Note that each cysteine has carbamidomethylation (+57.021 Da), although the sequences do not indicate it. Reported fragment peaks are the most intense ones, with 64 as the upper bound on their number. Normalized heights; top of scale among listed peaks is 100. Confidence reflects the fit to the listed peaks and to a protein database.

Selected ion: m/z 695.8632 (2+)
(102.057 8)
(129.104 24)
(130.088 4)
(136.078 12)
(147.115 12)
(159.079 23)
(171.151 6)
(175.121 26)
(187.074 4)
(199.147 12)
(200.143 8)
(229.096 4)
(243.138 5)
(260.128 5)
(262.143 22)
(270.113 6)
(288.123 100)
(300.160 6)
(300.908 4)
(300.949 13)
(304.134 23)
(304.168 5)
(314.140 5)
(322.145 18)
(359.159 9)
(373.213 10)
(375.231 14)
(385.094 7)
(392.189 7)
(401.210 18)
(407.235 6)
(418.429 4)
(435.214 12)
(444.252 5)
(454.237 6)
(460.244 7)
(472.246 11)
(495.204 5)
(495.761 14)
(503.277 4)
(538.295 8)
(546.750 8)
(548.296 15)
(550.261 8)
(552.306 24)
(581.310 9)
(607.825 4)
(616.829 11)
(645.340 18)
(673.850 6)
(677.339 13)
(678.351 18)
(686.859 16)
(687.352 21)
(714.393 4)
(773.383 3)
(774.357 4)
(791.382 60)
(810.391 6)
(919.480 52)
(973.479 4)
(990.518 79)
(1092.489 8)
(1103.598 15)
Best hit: TGEIAKNELMER
ID confidence: 0.99
Could also be: none found
Modifications: none | Chemical formula: C57H99N17O21S | Calculated mass: 1389.6922 Da | Mass error: +14.1 ppm | Bonds covered: 10 of 11 | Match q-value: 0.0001 | Protein: DNA gyrase subunit A (gyrA, A0AAW9K1X2) | Organism: Carnobacterium maltaromaticum
Labelled peaks: 102.057 -> imm(E), 159.079 -> b2, 175.121 -> y1, 187.074 -> internal-GE, 200.143 -> internal-AK, 243.138 -> internal-EI, 260.128 -> a3, 270.113 -> b3-H2O, 288.123 -> b3, 300.160 -> internal-GEI, 304.168 -> y2, 373.213 -> a4, 401.210 -> b4, 444.252 -> a5, 454.237 -> b5-H2O, 460.244 -> y7 2+, 472.246 -> b5, 495.761 -> y8 2+, 548.296 -> y4, 552.306 -> y9 2+, 607.825 -> y10-H2O 2+, 616.829 -> y10 2+, 645.340 -> y11 2+, 677.339 -> y5, 686.859 -> precursor-H2O 2+, 687.352 -> precursor-NH3 2+, 714.393 -> b7, 774.357 -> y6-NH3, 791.382 -> y6, 919.480 -> y7, 990.518 -> y8, 1103.598 -> y9

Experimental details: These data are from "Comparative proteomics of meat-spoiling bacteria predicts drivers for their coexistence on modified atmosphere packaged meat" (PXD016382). Experimental condition: material: bacterial cells; medium: meat simulation medium; time: exponential growth phase. Enzyme: trypsin. Data were collected with HCD fragmentation on Q Exactive HF-X.